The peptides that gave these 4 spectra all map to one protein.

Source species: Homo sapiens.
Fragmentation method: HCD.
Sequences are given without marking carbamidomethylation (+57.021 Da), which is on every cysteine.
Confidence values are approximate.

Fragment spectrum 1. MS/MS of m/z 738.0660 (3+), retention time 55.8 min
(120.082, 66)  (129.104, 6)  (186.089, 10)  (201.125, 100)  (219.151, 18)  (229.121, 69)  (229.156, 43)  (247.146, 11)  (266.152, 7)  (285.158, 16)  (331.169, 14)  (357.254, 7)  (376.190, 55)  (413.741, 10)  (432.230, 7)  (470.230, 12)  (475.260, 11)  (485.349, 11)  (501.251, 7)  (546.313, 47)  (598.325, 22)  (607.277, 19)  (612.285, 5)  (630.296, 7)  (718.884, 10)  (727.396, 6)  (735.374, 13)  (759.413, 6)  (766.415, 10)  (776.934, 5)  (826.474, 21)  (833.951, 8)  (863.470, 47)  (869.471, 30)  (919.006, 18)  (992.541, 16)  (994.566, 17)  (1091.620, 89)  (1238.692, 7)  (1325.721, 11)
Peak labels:
* 229.156 = y2+
* 357.254 = y3+
* 485.349 = y4+
* 826.474 = y7+
* 413.741 = y7++
* 994.566 = y9+
* 1091.620 = y10+
* 546.313 = y10++
* 1238.692 = y11+
* 1325.721 = y12+
* 727.396 = y13++
* 776.934 = y14++
* 833.951 = y15++
* 869.471 = y16++
* 919.006 = y17++
* 992.541 = y18++
* 229.121 = b2+
* 376.190 = b3+
* 475.260 = b4+
* 759.413 = b7+
* 718.884 = y13-NH3++
* 201.125 = a2+
* 186.089 = internal-AN
* 219.151 = internal-FV-CO
* 247.146 = internal-FV
* 266.152 = internal-PPA
* 285.158 = internal-VAN
* 432.230 = internal-FVAN
* 470.230 = internal-PEDK
* 598.325 = internal-PEDKK
* 607.277 = internal-PPAPED
* 120.082 = immonium F
Putative peptide: DLFVANVQSFPPAPEDKKPL - 0.99

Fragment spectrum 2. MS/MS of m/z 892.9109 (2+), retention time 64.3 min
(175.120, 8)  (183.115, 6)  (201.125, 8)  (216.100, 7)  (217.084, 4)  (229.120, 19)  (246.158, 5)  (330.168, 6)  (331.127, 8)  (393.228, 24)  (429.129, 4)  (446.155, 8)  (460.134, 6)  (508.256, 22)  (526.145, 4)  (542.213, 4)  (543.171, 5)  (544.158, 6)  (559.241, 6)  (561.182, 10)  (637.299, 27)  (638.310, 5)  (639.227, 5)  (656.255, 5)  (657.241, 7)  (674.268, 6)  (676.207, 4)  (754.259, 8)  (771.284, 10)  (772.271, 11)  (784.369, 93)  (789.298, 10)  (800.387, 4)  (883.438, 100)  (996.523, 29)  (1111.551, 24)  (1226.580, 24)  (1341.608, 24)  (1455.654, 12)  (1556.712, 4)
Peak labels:
* 175.120 = y1+
* 246.158 = y2+
* 393.228 = y3+
* 508.256 = y4+
* 637.299 = y5+
* 784.369 = y6+
* 883.438 = y7+
* 996.523 = y8+
* 1111.551 = y9+
* 1226.580 = y10+
* 1341.608 = y11+
* 1455.654 = y12+
* 1556.712 = y13+
* 229.120 = b2+
* 330.168 = b3+
* 559.241 = b5+
* 674.268 = b6+
* 789.298 = b7+
* 542.213 = b5-NH3+
* 656.255 = b6-H2O+
* 657.241 = b6-NH3+
* 771.284 = b7-H2O+
* 772.271 = b7-NH3+
* 201.125 = a2+
* 216.100 = internal-TN
* 217.084 = internal-DT
* 331.127 = internal-DTN
* 446.155 = internal-DTND
* 460.134 = internal-NDDD
Putative peptide: LDTNDDDIVFEDFAR - 0.99

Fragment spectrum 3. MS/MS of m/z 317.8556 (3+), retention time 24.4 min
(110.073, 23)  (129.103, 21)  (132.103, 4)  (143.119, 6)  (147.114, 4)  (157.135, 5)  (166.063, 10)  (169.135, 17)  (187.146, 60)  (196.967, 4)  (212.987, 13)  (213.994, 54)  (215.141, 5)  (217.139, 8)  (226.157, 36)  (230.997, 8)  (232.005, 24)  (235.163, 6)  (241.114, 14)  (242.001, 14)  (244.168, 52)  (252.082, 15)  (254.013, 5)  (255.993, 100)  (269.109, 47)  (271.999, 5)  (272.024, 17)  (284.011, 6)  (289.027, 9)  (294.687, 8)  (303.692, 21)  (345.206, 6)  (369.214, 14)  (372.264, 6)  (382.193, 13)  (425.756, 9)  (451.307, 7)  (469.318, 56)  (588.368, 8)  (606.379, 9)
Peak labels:
* 147.114 = y1+
* 244.168 = y2+
* 372.264 = y3+
* 469.318 = y4+
* 235.163 = y4++
* 606.379 = y5+
* 303.692 = y5++
* 369.214 = y6++
* 425.756 = y7++
* 215.141 = b2+
* 129.103 = y1-H2O+
* 226.157 = y2-H2O+
* 451.307 = y4-H2O+
* 187.146 = a2+
* 382.193 = internal-LMH
* 110.073 = immonium H
Putative peptide: TLMHPKPK - 0.99

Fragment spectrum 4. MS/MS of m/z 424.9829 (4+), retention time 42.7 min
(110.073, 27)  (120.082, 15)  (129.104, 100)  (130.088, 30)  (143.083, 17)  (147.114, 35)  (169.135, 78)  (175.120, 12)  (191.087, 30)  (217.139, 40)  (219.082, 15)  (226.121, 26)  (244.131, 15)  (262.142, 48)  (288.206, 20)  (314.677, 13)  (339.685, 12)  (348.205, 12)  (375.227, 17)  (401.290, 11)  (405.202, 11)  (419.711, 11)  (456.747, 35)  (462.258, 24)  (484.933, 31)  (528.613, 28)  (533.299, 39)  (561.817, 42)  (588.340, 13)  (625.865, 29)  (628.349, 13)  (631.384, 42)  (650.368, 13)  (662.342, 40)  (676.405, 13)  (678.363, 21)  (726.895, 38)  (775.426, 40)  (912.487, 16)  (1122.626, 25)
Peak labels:
* 147.114 = y1+
* 262.142 = y2+
* 375.227 = y3+
* 462.258 = y4+
* 533.299 = y5+
* 662.342 = y6+
* 775.426 = y7+
* 912.487 = y8+
* 456.747 = y8++
* 1122.626 = y10+
* 561.817 = y10++
* 625.865 = y11++
* 726.895 = y13++
* 484.933 = y13+++
* 528.613 = y14+++
* 129.104 = y1-H2O+
* 130.088 = y1-NH3+
* 244.131 = y2-H2O+
* 217.139 = a2+
* 191.087 = internal-MS-CO
* 219.082 = internal-MS
* 348.205 = internal-PLH
* 110.073 = immonium H
Putative peptide: LMSDKPLHLEASLDK - 0.99

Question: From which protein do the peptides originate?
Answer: Beta-arrestin-1 (ARRB1, P49407).

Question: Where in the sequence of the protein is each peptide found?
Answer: DLFVANVQSFPPAPEDKKPL (78-97), LMSDKPLHLEASLDK (191-205), TLMHPKPK (350-357), LDTNDDDIVFEDFAR (379-393).

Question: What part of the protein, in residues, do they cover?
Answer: 58 of its 418 residues (14%).